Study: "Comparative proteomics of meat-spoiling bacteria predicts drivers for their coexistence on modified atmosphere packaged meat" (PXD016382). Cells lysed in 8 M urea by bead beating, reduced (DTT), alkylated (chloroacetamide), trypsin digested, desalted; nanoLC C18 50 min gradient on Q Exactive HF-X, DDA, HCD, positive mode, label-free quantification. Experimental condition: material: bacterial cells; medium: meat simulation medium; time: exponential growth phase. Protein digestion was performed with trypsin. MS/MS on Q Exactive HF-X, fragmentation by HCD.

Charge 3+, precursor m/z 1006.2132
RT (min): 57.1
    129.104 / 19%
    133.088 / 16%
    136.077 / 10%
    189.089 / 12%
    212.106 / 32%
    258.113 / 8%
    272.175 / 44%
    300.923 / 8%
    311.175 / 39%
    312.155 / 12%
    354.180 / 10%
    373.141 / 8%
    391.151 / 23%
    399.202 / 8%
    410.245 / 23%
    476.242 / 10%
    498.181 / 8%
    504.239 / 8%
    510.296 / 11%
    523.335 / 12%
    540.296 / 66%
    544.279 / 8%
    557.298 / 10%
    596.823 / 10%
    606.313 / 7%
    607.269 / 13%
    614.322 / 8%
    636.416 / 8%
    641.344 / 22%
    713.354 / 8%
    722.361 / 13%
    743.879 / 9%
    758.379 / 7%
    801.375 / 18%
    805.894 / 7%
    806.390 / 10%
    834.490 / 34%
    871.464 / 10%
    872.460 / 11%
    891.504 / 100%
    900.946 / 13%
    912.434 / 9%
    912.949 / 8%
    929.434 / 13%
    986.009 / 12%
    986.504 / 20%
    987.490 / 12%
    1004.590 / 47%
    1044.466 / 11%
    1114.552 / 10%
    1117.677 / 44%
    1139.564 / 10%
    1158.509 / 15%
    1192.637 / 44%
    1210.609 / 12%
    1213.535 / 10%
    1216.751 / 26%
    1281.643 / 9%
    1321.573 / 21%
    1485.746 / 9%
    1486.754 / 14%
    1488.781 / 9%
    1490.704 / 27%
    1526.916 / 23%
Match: STSDIDSQLNSDKVPNVVLLGPQVSYLK
Confidence in the match: fairly high
Could also be: none in contention
Chemical formula: C132H218N34O46 | Calculated monoisotopic mass: 3015.5764 Da | Mass error: +13.7 ppm | Bond coverage: 10 of 27 | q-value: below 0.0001 | Protein: PTS sugar transporter subunit IIB (C122C_1300, A0A9Q3XSZ0) | Species: Leuconostoc gasicomitatum | Neutral mass: 3015.618 Da | Residues whose order the peaks leave open: S1-T2, S3-D4, D6-V14, P15-V17, P22-V24, S25-K28
Annotated peaks: 510.296: y4, 834.490: y7, 891.504: y8, 1004.590: y9, 1117.677: y10, 1216.751: y11, 1526.916: y14, 189.089: b2, 391.151: b4, 504.239: b5, 1490.704: b14, 900.946: b17^2+, 129.104: y1-H2O, 258.113: b3-H2O, 373.141: b4-H2O, 929.434: b9-H2O, 1044.466: b10-NH3, 476.242: a5, 311.175: int(VPN), 410.245: int(VPNV), 636.416: int(PNVVLL), 136.077: Imm-Y